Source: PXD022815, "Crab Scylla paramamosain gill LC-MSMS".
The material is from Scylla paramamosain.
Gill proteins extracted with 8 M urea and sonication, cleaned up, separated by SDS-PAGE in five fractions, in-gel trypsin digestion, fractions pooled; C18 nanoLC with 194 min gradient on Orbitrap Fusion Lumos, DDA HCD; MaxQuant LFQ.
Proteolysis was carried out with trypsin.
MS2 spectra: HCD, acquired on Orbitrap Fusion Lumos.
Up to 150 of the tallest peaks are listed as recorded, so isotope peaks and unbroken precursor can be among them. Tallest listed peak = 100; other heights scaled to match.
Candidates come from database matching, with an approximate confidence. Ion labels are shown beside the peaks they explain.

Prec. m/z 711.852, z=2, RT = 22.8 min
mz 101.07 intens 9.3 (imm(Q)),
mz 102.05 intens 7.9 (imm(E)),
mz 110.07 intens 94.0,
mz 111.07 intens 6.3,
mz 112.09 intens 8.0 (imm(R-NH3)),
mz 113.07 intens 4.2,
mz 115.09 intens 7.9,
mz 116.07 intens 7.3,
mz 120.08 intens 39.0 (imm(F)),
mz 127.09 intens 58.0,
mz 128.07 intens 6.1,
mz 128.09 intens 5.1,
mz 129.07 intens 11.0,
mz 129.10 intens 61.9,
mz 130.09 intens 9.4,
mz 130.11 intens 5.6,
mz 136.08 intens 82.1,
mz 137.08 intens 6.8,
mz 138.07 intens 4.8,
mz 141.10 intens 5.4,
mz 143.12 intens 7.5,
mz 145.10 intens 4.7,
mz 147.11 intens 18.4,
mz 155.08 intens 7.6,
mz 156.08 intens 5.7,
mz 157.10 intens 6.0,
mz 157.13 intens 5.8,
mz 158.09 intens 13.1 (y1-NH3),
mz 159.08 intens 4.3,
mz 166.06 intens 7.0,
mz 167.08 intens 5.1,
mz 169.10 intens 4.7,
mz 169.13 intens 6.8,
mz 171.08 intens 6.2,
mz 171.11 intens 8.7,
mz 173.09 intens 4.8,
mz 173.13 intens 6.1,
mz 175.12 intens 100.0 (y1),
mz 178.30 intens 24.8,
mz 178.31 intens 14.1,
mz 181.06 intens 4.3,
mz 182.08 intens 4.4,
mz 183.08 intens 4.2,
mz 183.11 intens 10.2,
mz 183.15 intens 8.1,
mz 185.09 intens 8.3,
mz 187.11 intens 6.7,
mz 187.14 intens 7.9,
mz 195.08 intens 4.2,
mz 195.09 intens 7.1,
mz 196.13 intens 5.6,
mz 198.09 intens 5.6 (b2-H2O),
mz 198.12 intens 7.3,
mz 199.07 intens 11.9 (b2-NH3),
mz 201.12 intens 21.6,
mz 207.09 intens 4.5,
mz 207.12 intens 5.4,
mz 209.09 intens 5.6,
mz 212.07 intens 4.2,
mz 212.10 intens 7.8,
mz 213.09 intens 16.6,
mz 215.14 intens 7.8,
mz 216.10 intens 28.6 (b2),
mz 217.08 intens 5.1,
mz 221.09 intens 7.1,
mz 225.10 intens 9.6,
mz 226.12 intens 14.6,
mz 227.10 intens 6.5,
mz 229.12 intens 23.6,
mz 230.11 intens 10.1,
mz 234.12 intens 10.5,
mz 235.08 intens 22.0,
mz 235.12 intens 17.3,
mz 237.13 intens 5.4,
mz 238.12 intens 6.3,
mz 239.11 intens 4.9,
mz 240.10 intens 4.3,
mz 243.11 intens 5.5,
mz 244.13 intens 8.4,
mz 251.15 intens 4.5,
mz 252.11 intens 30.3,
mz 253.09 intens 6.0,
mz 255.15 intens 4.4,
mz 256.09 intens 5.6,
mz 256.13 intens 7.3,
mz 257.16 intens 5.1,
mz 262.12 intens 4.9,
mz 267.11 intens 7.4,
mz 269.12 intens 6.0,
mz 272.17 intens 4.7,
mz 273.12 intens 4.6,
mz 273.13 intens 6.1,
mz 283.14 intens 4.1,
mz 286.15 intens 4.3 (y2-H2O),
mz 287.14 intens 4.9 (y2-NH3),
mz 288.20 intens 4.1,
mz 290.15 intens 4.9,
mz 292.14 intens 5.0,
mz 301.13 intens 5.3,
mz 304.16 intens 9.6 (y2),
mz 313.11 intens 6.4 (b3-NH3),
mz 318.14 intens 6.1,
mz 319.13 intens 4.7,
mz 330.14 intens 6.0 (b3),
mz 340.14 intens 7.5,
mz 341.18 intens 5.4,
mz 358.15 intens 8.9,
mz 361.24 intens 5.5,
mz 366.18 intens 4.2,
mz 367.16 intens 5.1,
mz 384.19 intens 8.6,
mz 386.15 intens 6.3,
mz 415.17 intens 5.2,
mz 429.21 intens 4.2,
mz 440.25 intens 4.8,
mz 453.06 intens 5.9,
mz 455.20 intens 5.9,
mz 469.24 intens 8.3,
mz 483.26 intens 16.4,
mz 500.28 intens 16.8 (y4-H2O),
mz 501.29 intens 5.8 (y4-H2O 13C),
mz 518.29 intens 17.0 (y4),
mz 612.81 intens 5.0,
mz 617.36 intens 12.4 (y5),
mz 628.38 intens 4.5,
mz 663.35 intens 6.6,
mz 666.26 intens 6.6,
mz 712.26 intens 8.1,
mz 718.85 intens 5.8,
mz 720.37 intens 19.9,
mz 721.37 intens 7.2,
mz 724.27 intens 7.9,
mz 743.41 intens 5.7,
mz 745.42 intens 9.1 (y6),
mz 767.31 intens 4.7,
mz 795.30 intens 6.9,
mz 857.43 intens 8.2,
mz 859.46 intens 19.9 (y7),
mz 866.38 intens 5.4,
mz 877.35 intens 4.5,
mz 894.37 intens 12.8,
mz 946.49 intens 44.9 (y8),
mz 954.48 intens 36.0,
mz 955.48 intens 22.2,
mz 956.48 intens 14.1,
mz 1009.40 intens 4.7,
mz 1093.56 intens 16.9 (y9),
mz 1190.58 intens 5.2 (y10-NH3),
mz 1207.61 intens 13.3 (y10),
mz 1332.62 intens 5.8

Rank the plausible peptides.
TNNFSNQVTLER
Assignment confidence: confident, 99%

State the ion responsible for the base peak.
The peak at m/z 175.12 belongs to y1, i.e. the last residue (R), charge 1+.

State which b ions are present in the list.
b2 and b3.

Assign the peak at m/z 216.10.
m/z 216.10 represents b2, namely the first 2 residues (TN), charge 1+.